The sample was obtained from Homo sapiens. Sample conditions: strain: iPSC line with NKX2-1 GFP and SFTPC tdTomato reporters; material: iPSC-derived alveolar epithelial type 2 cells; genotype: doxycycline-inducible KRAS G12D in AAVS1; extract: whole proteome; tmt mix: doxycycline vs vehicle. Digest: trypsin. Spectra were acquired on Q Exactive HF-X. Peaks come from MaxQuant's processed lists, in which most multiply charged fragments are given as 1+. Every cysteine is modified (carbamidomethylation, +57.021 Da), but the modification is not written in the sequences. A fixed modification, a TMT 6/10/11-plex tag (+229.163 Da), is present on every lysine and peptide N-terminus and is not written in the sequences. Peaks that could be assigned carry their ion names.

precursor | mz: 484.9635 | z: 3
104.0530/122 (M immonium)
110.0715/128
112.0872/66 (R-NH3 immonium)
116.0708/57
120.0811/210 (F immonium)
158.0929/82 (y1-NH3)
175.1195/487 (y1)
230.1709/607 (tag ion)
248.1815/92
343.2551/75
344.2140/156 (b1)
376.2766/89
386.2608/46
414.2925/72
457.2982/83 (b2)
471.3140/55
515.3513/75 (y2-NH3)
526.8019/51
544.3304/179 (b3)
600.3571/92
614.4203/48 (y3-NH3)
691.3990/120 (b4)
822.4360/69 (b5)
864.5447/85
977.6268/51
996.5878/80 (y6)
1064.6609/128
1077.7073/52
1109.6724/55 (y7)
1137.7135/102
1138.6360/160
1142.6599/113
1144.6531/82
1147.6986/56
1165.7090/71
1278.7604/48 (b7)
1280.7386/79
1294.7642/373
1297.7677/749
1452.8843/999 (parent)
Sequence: NISFMVKR (confidence 0.99)
Mods: only the fixed ones; Formula: C60[13C]8H115N15[15N]2O15S; Theoretical neutral mass: 1451.8688 Da; Precursor mass error: -0.1 ppm; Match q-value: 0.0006; From protein: Disintegrin and metalloproteinase domain-containing protein 10 (ADAM10, O14672); Measured neutral mass: 1451.869 Da